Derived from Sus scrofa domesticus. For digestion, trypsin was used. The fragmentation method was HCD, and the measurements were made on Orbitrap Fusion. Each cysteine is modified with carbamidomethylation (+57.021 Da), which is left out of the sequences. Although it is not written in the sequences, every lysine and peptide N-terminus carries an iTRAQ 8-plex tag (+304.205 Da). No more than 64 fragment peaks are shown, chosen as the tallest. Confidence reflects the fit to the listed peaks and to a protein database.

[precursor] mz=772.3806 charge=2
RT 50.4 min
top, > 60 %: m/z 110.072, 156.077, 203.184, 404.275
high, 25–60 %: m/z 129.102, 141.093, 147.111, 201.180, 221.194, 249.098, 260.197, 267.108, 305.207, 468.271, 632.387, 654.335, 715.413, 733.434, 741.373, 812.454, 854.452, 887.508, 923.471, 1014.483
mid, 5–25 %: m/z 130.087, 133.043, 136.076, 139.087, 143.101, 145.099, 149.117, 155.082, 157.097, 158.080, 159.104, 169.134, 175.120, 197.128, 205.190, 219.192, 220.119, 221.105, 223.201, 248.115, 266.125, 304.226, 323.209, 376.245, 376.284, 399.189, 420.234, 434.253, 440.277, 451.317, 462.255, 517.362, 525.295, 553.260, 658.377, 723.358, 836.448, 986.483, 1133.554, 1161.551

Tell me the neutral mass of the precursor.
By the relation M = (m/z − 1.00728) × 2, M is 1542.747 Da.

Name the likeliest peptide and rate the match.
YGESLCFVQH [99%]

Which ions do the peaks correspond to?
- 110.072: imm. H
- 133.043: imm. C(cam)
- 136.076: imm. Y
- 156.077: y1
- 266.125: y2-H2O
- 267.108: y2-NH3
- 440.277: a1
- 468.271: b1
- 525.295: b2
- 654.335: b3
- 723.358: b4-H2O
- 741.373: b4
- 836.448: b5-H2O
- 854.452: b5
- 986.483: a6
- 1014.483: b6
- 1133.554: a7
- 1161.551: b7

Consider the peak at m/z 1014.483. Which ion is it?
The peak at m/z 1014.483 is assigned to b6, which represents the first 6 residues (YGESLC), charge 1+.

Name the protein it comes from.
Ryanodine receptor 1 (RYR1, P16960), residues 341 to 350 (shared; other genes: 7).

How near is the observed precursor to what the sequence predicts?
Theory gives m/z 772.3795; the error is then +1.5 ppm.